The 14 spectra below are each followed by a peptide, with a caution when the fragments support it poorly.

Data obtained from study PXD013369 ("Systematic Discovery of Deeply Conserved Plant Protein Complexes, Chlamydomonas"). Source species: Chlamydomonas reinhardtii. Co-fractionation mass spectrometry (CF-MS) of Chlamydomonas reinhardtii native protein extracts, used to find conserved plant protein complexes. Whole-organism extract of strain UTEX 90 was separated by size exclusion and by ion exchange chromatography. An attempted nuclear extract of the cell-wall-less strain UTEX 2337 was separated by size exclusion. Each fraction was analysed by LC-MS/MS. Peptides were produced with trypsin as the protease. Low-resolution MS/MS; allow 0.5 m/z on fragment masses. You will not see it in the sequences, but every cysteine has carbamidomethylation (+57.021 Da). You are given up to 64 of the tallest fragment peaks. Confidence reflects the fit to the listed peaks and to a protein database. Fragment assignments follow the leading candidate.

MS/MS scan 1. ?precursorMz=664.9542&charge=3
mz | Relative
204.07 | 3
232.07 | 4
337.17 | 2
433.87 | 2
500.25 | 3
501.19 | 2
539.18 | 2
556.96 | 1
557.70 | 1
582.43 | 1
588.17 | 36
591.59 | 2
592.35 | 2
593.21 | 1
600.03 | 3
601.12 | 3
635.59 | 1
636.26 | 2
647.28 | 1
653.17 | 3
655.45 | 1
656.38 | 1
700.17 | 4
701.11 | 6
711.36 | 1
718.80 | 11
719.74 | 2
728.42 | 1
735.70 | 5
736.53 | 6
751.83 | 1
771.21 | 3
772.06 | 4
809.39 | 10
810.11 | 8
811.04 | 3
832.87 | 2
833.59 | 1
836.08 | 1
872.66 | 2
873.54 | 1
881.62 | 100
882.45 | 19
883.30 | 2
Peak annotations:
* 588.17 = y15^3
* 204.07 = a2
* 881.62 = y15^2 or b15^2
Possible peptides:
1. CAPGCYLHGTCNQELGR - 60%

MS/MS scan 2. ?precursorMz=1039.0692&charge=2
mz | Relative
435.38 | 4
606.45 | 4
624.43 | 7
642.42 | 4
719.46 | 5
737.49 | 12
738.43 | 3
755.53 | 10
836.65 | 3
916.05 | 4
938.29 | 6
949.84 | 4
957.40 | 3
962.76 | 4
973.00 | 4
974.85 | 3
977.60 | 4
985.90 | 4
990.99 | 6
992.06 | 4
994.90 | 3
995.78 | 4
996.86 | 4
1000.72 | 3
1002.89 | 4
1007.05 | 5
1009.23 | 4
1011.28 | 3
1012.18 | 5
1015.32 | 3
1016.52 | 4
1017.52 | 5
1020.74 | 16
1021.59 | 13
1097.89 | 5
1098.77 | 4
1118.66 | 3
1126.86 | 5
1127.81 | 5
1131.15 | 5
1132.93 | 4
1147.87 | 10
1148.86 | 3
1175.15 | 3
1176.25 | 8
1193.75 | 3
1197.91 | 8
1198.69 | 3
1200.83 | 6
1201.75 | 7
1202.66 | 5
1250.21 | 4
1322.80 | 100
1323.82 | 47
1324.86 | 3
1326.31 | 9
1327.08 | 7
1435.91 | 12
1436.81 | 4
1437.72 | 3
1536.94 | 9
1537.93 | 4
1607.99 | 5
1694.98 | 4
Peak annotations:
* 435.38 = y3
* 1322.80 = y11
* 1435.91 = y12
* 1536.94 = y13
* 1607.99 = y14
* 1694.98 = y15
* 642.42 = b7
* 755.53 = b8
* 624.43 = b7-H2O
* 737.49 = b8-H2O
* 738.43 = b8-H2O isotope
* 1323.82 = y11 isotope
* 1436.81 = y12 isotope
* 1537.93 = y13 isotope
Possible peptides:
1. IVGLSATLPNYEDVAVFLR - 90%
Formula: C96H153N23O28
Taxon: Chlamydomonas reinhardtii
Residues the ladder does not order: I1-L4, P9-V16, F17-R19

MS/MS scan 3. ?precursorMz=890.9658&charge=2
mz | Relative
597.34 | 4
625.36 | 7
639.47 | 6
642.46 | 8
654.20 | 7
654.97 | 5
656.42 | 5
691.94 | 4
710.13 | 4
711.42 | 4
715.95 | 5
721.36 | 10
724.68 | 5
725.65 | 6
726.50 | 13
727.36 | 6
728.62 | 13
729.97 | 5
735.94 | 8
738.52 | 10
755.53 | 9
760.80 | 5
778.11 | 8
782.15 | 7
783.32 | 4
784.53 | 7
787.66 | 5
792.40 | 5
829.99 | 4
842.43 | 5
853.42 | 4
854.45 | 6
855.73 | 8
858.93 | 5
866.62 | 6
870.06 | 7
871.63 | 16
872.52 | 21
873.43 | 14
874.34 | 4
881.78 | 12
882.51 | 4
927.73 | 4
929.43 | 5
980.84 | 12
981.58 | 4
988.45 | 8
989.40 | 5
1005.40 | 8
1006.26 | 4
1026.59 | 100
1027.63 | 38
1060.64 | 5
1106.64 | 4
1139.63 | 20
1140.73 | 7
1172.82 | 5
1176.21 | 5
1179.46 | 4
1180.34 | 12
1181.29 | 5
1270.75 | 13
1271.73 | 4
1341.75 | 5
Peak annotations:
* 721.36 = y6
* 792.40 = y7
* 929.43 = y8
* 1026.59 = y9
* 1139.63 = y10
* 1270.75 = y11
* 1341.75 = y12
* 728.62 = y13^2
* 778.11 = y14^2
* 642.46 = b6
* 755.53 = b7
* 1060.64 = b10
* 625.36 = b6-NH3
* 738.52 = b7-NH3
* 1027.63 = y9 isotope
* 1140.73 = y10 isotope
* 1271.73 = y11 isotope
Possible peptides:
1. LLVNAMLPHASMEQAR - 99%
Formula: C76H129N23O22S2
Taxon: Chlamydomonas reinhardtii
Residues the ladder does not order: S11-R16

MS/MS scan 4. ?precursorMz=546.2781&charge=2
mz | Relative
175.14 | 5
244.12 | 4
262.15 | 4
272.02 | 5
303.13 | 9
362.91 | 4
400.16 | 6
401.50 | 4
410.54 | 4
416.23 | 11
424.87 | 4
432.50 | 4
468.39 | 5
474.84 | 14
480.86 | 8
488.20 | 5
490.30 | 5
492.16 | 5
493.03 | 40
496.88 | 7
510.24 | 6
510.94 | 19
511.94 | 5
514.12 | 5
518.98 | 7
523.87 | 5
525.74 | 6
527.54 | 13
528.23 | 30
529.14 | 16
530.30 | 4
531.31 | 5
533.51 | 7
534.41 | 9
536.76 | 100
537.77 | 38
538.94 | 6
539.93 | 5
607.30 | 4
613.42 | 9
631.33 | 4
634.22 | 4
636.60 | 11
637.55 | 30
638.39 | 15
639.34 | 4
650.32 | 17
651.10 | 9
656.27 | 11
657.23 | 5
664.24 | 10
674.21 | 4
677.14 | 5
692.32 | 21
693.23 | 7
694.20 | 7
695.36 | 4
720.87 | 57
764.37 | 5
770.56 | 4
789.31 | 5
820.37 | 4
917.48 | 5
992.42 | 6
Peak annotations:
* 175.14 = y1
* 303.13 = y2
* 416.23 = y3
* 692.32 = y5
* 820.37 = y6
* 992.42 = y8
* 272.02 = b3
* 400.16 = b4
* 789.31 = b7
* 528.23 = y4-NH3
* 244.12 = a3
* 693.23 = y5 isotope
Possible peptides:
1. VGDQFELQR - 99%
Formula: C47H74N14O16
Taxon: Chlamydomonas reinhardtii
Residues the ladder does not order: G2-D3, F5-E6

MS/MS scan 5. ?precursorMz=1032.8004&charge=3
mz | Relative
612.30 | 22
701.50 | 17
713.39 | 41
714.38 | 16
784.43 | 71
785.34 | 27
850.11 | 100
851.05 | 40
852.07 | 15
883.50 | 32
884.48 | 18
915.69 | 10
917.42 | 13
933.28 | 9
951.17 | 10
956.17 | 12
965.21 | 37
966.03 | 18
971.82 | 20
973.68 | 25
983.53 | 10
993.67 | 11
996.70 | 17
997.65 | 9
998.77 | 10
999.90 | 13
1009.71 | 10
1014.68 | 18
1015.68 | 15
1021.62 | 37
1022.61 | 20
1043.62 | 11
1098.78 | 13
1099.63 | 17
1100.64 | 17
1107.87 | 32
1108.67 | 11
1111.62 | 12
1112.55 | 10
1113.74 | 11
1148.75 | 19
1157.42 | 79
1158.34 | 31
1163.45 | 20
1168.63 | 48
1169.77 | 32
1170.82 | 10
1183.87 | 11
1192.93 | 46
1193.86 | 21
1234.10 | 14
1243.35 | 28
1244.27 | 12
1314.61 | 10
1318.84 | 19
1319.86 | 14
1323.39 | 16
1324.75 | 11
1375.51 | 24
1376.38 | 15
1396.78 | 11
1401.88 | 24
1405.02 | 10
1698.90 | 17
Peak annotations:
* 612.30 = y5
* 713.39 = y6
* 784.43 = y7
* 883.50 = y8
* 996.70 = y9
* 1111.62 = y10
* 1168.63 = y11
* 1324.75 = y13
* 1375.51 = y25^2
* 917.42 = y25^3
* 971.82 = y26^3
* 1396.78 = b12
* 915.69 = b16^2
* 965.21 = b17^2
* 993.67 = b18^2
* 1107.87 = b20^2
* 1157.42 = b21^2
* 1192.93 = b22^2
* 1243.35 = b23^2
* 1323.39 = b24^2
* 1405.02 = b25^2
* 1100.64 = b10-H2O
* 956.17 = b17-H2O^2
* 714.38 = y6 isotope
* 785.34 = y7 isotope
* 884.48 = y8 isotope
* 997.65 = y9 isotope
* 1112.55 = y10 isotope
* 1169.77 = y11 isotope
Possible peptides:
1. ALYPSVRDDTFMESCGVGDLVATCYGGR - 90%
Formula: C131H202N36O45S3
Taxon: Chlamydomonas reinhardtii
Residues the ladder does not order: A1-L2, P4-M12, E13-C15, G26-R28

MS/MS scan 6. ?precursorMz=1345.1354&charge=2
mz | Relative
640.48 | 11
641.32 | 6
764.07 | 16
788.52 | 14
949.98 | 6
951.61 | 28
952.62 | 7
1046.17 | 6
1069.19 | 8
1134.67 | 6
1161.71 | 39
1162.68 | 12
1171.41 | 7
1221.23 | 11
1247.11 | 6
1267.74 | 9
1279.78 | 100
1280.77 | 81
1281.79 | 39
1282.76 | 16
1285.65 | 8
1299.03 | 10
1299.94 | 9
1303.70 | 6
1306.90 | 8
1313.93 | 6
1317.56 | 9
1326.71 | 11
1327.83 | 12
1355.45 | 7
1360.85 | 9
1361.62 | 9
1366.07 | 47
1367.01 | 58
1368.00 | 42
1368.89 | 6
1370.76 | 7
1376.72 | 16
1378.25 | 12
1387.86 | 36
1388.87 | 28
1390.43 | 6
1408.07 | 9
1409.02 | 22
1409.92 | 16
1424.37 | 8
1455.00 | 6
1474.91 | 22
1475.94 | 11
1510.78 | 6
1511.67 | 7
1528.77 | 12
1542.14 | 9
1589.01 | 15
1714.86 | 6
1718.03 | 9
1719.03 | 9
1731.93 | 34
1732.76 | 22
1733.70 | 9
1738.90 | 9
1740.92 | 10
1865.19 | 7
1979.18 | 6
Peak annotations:
* 788.52 = y7
* 951.61 = y8
* 1161.71 = y10
* 1387.86 = y12
* 1474.91 = y13
* 1589.01 = y14
* 1718.03 = y15
* 1865.19 = y16
* 1979.18 = y17
* 1069.19 = y19^2
* 1171.41 = y21^2
* 1528.77 = b14
* 1738.90 = b16
* 1370.76 = y12-NH3
* 1285.65 = b12-NH3
* 1510.78 = b14-H2O
* 1511.67 = b14-NH3
* 952.62 = y8 isotope
* 1162.68 = y10 isotope
* 1388.87 = y12 isotope
* 1475.94 = y13 isotope
* 1719.03 = y15 isotope
Possible peptides:
1. AYNGFGTNFENSPEPIYGAQFLPR - 90%
Formula: C124H173N31O37
Taxon: Chlamydomonas reinhardtii
Residues the ladder does not order: A1-N3, G4-F5, G6-T7, P13-E14, P15-I16, G18-R24

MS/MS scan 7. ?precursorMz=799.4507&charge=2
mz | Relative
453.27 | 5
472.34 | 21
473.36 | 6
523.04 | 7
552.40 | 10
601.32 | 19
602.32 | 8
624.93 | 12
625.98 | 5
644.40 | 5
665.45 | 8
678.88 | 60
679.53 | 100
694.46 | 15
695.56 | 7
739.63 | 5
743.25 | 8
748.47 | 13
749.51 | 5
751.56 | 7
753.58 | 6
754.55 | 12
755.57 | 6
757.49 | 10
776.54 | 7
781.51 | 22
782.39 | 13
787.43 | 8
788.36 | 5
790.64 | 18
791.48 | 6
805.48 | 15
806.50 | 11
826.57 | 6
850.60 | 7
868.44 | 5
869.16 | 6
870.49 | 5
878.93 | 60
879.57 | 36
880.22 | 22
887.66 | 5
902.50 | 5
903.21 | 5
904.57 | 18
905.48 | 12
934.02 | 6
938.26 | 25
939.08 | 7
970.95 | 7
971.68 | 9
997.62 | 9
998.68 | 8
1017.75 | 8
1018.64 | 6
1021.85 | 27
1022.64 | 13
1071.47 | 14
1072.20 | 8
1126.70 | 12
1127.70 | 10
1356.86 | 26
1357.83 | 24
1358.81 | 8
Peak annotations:
* 472.34 = y4
* 601.32 = y5
* 748.47 = y6
* 805.48 = y7
* 904.57 = y8
* 1017.75 = y9
* 1356.86 = y12
* 678.88 = y12^2
* 694.46 = b6
* 850.60 = b8
* 997.62 = b9
* 1126.70 = b10
* 787.43 = y7-H2O
* 776.54 = b7-NH3
* 790.64 = precursor-H2O^2
* 473.36 = y4 isotope
* 602.32 = y5 isotope
* 695.56 = b6 isotope
* 749.51 = y6 isotope
* 905.48 = y8 isotope
* 1018.64 = y9 isotope
* 1127.70 = b10 isotope
* 1357.83 = y12 isotope
Possible peptides:
1. LQPELLVGFEPVTR - 99%
Formula: C74H120N18O21
Taxon: Chlamydomonas reinhardtii
Residues the ladder does not order: L1-Q2, P3-L5, P11-R14

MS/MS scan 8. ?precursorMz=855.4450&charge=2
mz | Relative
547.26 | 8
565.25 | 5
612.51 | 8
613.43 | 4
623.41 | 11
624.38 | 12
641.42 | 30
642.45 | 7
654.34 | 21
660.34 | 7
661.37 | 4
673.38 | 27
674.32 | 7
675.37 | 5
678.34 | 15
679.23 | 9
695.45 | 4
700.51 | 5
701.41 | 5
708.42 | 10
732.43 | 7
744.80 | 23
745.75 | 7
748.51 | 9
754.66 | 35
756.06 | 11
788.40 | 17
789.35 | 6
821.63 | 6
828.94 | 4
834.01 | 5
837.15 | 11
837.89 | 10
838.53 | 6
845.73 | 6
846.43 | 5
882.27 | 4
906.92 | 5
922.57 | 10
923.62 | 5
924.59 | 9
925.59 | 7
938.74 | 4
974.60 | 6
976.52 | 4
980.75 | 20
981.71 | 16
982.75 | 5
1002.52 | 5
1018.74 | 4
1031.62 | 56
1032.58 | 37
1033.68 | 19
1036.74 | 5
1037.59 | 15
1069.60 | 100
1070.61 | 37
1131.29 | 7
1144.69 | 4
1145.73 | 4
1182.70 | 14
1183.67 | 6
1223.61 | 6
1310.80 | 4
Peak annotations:
* 673.38 = y7
* 788.40 = y8
* 1069.60 = y11
* 1182.70 = y12
* 1310.80 = y13
* 756.06 = y15^2
* 641.42 = b6
* 922.57 = b9
* 1037.59 = b10
* 623.41 = b6-H2O
* 624.38 = b6-NH3
* 642.45 = b6 isotope
* 674.32 = y7 isotope
* 789.35 = y8 isotope
* 923.62 = b9 isotope
* 1070.61 = y11 isotope
* 1183.67 = y12 isotope
Possible peptides:
1. AQLSQLPLADPATDGGR - 90%
Formula: C72H120N22O26
Taxon: Chlamydomonas reinhardtii
Residues the ladder does not order: A1-Q2, L3-S4, P7-A9, P11-R17

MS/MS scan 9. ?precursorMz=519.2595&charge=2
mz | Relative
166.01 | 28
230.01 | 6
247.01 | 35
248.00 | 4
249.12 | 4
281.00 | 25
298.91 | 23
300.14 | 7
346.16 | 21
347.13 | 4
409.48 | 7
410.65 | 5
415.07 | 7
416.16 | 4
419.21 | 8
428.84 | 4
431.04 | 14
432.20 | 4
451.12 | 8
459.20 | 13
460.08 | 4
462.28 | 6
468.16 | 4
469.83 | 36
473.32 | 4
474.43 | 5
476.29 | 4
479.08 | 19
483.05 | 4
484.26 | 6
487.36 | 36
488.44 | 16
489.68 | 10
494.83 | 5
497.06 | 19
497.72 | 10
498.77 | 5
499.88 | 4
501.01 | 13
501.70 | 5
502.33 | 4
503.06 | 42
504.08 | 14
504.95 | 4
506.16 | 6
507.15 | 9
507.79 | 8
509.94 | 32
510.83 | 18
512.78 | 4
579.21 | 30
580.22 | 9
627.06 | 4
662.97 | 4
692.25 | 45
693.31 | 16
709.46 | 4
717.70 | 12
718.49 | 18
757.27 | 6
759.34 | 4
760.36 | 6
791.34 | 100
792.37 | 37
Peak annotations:
* 419.21 = y4
* 579.21 = y5
* 692.25 = y6
* 791.34 = y7
* 469.83 = y8^2
* 247.01 = b2
* 346.16 = b3
* 459.20 = b4
* 509.94 = precursor-H2O^2
* 460.08 = b4 isotope
* 580.22 = y5 isotope
* 693.31 = y6 isotope
* 792.37 = y7 isotope
Possible peptides:
1. VM[+15.9949]VICSNAK - 99%
Formula: C42H76N12O14S2
Taxon: Chlamydomonas reinhardtii
Residues the ladder does not order: S6-K9

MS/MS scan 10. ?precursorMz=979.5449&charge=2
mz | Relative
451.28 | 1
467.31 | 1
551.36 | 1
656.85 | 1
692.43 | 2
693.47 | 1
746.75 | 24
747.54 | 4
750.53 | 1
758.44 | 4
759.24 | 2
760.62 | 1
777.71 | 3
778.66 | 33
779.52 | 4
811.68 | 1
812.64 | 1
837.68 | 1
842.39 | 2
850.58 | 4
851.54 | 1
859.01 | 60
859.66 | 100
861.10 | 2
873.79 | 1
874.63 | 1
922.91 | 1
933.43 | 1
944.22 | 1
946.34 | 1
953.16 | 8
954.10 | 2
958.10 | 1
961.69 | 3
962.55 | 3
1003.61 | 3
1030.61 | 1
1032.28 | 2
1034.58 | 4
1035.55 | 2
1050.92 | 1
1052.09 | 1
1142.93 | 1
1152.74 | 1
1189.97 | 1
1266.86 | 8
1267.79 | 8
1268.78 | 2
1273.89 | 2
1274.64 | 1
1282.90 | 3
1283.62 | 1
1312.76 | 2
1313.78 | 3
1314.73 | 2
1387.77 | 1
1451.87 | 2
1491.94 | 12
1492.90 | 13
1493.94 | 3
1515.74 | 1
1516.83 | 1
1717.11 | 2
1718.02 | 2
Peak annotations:
* 1266.86 = y12
* 1491.94 = y14
* 746.75 = y14^2
* 1717.11 = y16
* 859.01 = y16^2
* 692.43 = b6
* 1267.79 = y12 isotope
* 1492.90 = y14 isotope
* 1718.02 = y16 isotope
Possible peptides:
1. LQPQPQPAQQAQALQLAK - 90%
Formula: C86H144N26O26
Taxon: Chlamydomonas reinhardtii
Residues the ladder does not order: L1-Q2, P3-Q4, P5-Q6, P7-K18

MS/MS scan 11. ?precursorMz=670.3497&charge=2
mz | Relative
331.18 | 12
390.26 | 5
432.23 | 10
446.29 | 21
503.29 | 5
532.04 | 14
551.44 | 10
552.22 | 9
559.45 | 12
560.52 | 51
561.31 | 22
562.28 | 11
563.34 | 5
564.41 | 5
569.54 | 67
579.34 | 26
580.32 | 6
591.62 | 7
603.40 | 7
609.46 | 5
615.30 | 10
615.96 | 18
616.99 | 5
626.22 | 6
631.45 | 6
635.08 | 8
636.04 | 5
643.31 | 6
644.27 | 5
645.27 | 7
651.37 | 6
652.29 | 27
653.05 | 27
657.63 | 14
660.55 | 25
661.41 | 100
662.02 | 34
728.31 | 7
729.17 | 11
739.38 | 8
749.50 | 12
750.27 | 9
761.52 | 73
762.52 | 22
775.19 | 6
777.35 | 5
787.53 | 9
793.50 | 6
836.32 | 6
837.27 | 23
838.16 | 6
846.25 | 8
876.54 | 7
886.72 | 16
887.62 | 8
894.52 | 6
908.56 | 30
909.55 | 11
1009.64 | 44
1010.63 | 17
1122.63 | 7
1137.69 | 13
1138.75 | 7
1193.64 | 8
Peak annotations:
* 446.29 = y4
* 559.45 = y5
* 660.55 = y6
* 761.52 = y7
* 908.56 = y8
* 1009.64 = y9
* 1137.69 = y10
* 569.54 = y10^2
* 635.08 = y11^2
* 331.18 = b3
* 432.23 = b4
* 579.34 = b5
* 894.52 = b8
* 1122.63 = b10
* 1193.64 = b11
* 560.52 = y10-H2O^2
* 876.54 = b8-H2O
* 661.41 = precursor-H2O^2
* 580.32 = b5 isotope
* 762.52 = y7 isotope
* 909.55 = y8 isotope
* 1010.63 = y9 isotope
* 1138.75 = y10 isotope
Possible peptides:
1. AMQTFTTLDLAK - 99%
Formula: C59H98N14O19S
Taxon: Chlamydomonas reinhardtii
Residues the ladder does not order: D9-L10

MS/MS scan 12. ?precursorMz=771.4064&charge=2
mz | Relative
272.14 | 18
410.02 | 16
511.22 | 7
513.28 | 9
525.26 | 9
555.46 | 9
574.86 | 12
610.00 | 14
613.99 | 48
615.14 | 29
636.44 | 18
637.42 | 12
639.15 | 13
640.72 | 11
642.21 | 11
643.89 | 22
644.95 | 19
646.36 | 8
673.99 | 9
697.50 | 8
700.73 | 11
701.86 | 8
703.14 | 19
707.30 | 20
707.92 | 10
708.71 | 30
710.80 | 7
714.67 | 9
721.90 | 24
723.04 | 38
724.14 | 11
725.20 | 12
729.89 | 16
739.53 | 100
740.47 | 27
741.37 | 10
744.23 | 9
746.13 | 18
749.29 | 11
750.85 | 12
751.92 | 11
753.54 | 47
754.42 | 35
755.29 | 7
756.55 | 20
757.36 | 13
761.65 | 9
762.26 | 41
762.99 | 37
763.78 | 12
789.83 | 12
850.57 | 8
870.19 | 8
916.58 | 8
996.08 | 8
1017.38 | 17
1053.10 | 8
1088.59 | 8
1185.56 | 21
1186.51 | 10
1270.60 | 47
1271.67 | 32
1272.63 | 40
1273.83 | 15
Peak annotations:
* 272.14 = y2
* 1017.38 = y11
* 1088.59 = y12
* 1185.56 = y13
* 1272.63 = y14
* 525.26 = b5
* 1270.60 = b14
* 850.57 = b9-NH3
* 1186.51 = y13 isotope
* 1271.67 = b14 isotope
* 1273.83 = y14 isotope
Possible peptides:
1. LRSPAPSASSSAASPR - 90%
Formula: C63H108N22O23
Taxon: Chlamydomonas reinhardtii
Residues the ladder does not order: L1-R2, P6-S14, P15-R16

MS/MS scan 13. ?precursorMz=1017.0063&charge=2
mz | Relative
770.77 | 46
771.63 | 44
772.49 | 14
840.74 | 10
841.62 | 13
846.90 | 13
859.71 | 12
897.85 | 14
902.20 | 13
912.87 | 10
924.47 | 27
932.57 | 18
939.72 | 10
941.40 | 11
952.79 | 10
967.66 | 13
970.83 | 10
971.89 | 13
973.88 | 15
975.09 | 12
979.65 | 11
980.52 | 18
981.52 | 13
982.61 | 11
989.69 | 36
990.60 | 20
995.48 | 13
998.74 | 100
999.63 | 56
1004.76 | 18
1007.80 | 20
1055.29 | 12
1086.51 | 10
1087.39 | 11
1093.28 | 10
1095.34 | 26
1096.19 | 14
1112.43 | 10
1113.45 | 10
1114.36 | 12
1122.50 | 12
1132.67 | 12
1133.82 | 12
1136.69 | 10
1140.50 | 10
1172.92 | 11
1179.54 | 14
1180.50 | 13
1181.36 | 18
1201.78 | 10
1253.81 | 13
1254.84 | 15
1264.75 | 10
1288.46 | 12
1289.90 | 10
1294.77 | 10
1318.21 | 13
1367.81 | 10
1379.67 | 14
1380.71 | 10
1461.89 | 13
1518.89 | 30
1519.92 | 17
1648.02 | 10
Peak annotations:
* 932.57 = y7
* 1132.67 = y9
* 1461.89 = y12
* 1518.89 = y13
* 1519.92 = y13 isotope
Possible peptides:
1. EGKAEGPMTSILQFSFYK - 90%
Formula: C93H141N21O28S
Taxon: Chlamydomonas reinhardtii
Residues the ladder does not order: E1-E5, P7-T9, S10-I11, L12-K18

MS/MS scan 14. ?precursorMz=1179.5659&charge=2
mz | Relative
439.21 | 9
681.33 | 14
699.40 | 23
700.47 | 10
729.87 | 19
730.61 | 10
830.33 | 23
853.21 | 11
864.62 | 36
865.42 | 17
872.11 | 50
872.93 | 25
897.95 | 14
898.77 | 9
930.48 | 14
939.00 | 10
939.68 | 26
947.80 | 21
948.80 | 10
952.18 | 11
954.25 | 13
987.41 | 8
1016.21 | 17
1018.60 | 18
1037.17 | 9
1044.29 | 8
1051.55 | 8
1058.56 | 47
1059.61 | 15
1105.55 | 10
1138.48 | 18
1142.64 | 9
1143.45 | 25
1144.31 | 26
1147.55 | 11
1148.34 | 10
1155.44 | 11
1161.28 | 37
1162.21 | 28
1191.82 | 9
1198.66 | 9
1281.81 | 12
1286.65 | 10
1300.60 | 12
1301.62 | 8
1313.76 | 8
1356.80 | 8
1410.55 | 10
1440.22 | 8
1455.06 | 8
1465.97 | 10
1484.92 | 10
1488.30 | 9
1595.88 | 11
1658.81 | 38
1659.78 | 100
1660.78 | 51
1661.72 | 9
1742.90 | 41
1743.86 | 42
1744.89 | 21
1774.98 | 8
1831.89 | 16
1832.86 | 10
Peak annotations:
* 930.48 = y9
* 1058.56 = y11
* 1286.65 = y13
* 1659.78 = y16
* 830.33 = y16^2
* 1774.98 = y17
* 1831.89 = y18
* 952.18 = y19^2
* 987.41 = y20^2
* 1016.21 = y21^2
* 1051.55 = y22^2
* 699.40 = b9
* 1300.60 = b14
* 439.21 = b6-NH3
* 681.33 = b9-H2O
* 1410.55 = b16-H2O
* 700.47 = b9 isotope
* 1059.61 = y11 isotope
* 1301.62 = b14 isotope
* 1660.78 = y16 isotope
* 1832.86 = y18 isotope
Possible peptides:
1. QGAAGAAGDPM[+15.9949]ELDGAGGLQDISLK - 90%
Formula: C97H160N28O38S
Taxon: Chlamydomonas reinhardtii
Residues the ladder does not order: Q1-A3, P10-E12, L13-D14, G15-A16, G17-K25